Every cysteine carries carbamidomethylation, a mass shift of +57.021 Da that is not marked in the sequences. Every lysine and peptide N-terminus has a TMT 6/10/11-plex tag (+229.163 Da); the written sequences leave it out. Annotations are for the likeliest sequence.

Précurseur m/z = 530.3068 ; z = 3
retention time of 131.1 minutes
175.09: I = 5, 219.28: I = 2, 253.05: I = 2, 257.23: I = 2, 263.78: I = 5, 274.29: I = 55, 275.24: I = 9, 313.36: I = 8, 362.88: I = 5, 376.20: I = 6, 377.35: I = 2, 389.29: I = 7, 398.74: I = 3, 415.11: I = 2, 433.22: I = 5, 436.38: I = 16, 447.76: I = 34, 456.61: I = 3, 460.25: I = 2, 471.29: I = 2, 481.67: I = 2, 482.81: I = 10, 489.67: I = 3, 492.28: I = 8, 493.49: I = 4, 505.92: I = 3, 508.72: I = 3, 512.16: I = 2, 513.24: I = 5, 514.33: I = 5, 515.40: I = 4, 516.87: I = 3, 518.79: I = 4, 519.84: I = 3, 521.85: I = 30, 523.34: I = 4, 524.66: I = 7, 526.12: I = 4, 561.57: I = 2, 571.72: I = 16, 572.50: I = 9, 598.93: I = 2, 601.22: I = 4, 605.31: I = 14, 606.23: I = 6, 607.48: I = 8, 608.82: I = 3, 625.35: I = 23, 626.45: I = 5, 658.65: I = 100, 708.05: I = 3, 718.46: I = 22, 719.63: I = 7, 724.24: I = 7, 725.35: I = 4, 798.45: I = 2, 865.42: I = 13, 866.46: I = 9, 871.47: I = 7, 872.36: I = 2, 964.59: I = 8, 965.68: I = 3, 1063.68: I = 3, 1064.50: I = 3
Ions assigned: y1 at 175.09; y2 at 274.29; y5++ at 313.36; y6++ at 362.88; y3 at 389.29; b5++ at 433.22; y7++ at 436.38; b6++ at 482.81; b2 at 492.28; b3 at 605.31; b3 M+1 at 606.23; y5 at 625.35; y5 M+1 at 626.45; b9++ at 658.65; b10++ at 708.05; b4 at 718.46; b4 M+1 at 719.63; b5 at 865.42; b5 M+1 at 866.46; y7 at 871.47; y7 M+1 at 872.36; b6 at 964.59; b6 M+1 at 965.68; b7 at 1063.68; b7 M+1 at 1064.50
Proposed sequence: FDLIFVVHDVR 99%
Molecular formula: C73[13C]4H118N17[15N]O18 | Calculated mass: 1587.8976 Da | Explained intensity: 61% | Observed mass: 1587.899 Da | Residues whose order the peaks leave open: F1-D2

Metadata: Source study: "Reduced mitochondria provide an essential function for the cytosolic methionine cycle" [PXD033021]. The specimen is from Paratrimastix pyriformis. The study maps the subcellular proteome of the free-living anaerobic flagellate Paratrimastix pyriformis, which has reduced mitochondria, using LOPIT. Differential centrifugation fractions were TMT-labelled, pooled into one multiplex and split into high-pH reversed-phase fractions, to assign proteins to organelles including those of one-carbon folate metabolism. Conditions of this sample: material: cells; tmt channels: differential centrifugation subcellular fractions (LOPIT). Cleavage enzyme: trypsin. Instrument = Orbitrap Fusion; fragmentation = CID. Fragments were measured at unit resolution, so match them within 0.5 m/z.